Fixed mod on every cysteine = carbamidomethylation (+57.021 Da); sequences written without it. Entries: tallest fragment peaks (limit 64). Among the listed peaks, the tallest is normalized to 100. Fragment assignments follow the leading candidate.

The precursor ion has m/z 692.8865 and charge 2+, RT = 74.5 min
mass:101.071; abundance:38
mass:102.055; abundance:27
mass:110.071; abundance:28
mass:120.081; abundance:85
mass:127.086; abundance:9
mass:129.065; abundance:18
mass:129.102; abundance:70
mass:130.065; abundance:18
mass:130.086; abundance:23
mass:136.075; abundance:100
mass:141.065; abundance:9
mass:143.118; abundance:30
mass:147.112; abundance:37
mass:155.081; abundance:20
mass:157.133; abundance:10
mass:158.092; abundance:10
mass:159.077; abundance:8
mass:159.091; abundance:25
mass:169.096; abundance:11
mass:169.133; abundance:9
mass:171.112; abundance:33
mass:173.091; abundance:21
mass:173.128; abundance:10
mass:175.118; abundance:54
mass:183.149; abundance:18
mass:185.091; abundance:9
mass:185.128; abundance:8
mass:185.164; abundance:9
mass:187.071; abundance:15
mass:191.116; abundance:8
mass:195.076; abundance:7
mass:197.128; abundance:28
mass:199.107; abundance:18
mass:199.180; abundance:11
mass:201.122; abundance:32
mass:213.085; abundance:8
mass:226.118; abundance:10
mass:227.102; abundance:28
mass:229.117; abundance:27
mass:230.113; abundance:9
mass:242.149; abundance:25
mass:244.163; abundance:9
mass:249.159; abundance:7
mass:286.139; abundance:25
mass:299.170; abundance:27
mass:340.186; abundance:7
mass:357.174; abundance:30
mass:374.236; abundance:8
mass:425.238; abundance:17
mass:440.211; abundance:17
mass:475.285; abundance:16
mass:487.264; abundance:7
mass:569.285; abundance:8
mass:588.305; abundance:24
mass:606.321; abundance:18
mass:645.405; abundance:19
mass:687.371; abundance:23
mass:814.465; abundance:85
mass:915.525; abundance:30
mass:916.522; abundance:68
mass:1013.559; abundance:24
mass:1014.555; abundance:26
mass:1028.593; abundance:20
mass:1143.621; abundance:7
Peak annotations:
* 814.47 = y8
* 129.10 = y1-18
* 101.07 = a2
* 147.11 = y1
* 357.17 = b4
* 102.06 = imm(E)
* 242.15 = b3
* 286.14 = GLD internal
* 130.09 = y1-17
* 1028.59 = y10
* 129.07 = b2
* 475.29 = y5
* 230.11 = TGA internal
* 374.24 = y4
* 340.19 = PEL internal
* 1143.62 = y11
Assignment: AGLDLTPELTGAVK
ID confidence: 99%
Mods: none | Mass error: -1.8 ppm | Cleavages seen: 7 of 13 | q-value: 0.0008 | Taxon: Phaeocystis antarctica | Neutral mass: 1383.758 Da

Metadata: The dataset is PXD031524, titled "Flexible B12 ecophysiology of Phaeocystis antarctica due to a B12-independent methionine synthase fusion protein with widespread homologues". Taxon: Phaeocystis antarctica. enzyme=trypsin. Measured on Q Exactive.